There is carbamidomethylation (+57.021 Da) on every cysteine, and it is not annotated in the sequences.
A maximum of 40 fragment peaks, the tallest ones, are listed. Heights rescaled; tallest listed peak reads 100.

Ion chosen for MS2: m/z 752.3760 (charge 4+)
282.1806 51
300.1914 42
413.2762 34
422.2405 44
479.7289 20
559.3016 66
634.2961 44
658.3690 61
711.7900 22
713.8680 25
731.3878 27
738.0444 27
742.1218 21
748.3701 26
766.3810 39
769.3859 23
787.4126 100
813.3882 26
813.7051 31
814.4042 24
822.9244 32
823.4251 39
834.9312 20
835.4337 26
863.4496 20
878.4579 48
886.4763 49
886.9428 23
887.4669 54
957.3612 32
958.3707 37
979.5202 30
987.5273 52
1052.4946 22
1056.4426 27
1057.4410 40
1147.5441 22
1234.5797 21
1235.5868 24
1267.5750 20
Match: LSVLIHNSDEHK[Carbamyl]DIQSCTVEVHFQK 0.90; else [Carbamyl]-LSVLIHNSDEHKDIQSCTVEVHFQK 0.05
The doubt is over which residue is modified.
Monoisotopic mass: 3005.4665 Da; Bonds covered: 13 of 24; Residues whose order the peaks leave open: L1-V3, I5-D9, E10-D13, F23-K25
Interpreted peaks (top candidate):
282.1806 51 b3-H2O
300.1914 42 b3
413.2762 34 b4
422.2405 44 y3
479.7289 20 unassigned
559.3016 66 y4
634.2961 44 unassigned
658.3690 61 y5
711.7900 22 unassigned
713.8680 25 unassigned
731.3878 27 unassigned
738.0444 27 unassigned
742.1218 21 unassigned
748.3701 26 unassigned
766.3810 39 b13^2
769.3859 23 unassigned
787.4126 100 y6
813.3882 26 unassigned
813.7051 31 unassigned
814.4042 24 b14-NH3^2
822.9244 32 b14^2
823.4251 39 b14^2+i
834.9312 20 unassigned
835.4337 26 unassigned
863.4496 20 unassigned
878.4579 48 unassigned
886.4763 49 y7
886.9428 23 b15^2
887.4669 54 unassigned
957.3612 32 unassigned
958.3707 37 unassigned
979.5202 30 b9
987.5273 52 y8
1052.4946 22 b18-NH3^2
1056.4426 27 unassigned
1057.4410 40 unassigned
1147.5441 22 y9
1234.5797 21 y10
1235.5868 24 y10+i
1267.5750 20 unassigned

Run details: The sample derives from Homo sapiens. Peptides were produced with trypsin as the protease. Peptides were fragmented with HCD.